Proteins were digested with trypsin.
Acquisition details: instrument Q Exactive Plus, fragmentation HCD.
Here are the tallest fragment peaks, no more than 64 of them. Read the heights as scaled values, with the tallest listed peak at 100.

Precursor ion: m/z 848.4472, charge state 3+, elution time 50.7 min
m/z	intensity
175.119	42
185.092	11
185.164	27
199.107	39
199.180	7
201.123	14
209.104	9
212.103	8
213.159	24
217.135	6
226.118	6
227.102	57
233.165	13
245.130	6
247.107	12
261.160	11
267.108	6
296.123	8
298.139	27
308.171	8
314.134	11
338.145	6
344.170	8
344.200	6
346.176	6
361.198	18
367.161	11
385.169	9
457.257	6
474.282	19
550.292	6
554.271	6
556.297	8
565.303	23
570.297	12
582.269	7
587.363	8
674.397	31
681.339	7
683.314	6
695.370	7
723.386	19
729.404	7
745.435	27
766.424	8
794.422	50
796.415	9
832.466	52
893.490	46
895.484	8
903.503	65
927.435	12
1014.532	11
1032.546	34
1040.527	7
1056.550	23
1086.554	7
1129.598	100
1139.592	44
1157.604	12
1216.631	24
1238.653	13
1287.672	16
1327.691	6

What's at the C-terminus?
Arginine (R)

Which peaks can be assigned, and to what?
175.12 y1+ +R, 361.20 y2+ +W, 474.28 y3+ +L, 587.36 y4+ +I, 674.40 y5+ +S, 745.44 y6+ +A, 832.47 y7+ +S, 903.50 y8+ +A, 1032.55 y9+ +E, 1129.60 y10+ +P, 565.30 y10++, 1216.63 y11+ +S, 1287.67 y12+ +A, 213.16 b2+ +VL, 344.20 b3+ +M, 723.39 b6+ +LEH, 794.42 b7+ +A, 893.49 b8+ +V, 1056.55 b9+ +Y, 1157.60 b10+ +T, 344.17 y2-NH3+, 457.26 y3-NH3+, 1014.53 y9-H2O+, 556.30 y10-H2O++, 1139.59 b10-H2O+, 570.30 b10-H2O++, 1238.65 b11-H2O+, 185.16 a2+, 766.42 a7+, 185.09 int. SP, 199.11 int. PE-CO, 201.12 int. TV, 209.10 int. HA, 217.14 int. LM-CO, 227.10 int. PE, 245.13 int. LM, 267.11 int. EH, 296.12 int. SPE-H2O, 298.14 int. PEA, 308.17 int. HAV, 314.13 int. SPE, 338.15 int. EHA, 385.17 int. ASPE

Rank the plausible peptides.
VLMLEHAVYTVASPEASASILWR
Est. probability: 0.99

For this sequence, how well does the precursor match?
The calculated m/z comes out at 848.4491, for an error of -2.2 ppm.

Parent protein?
Acetyl-coenzyme A carboxylase carboxyl transferase subunit alpha (accA, A0A9W6GTG0, Methylocystis echinoides), residues 214 to 236.

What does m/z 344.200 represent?
Peak at m/z 344.200, assigned b3+: the first 3 residues (VLM), charge 1+.

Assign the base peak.
The annotation at m/z 1129.598 is y10+, which stands for the last 10 residues (PEASASILWR), charge 1+.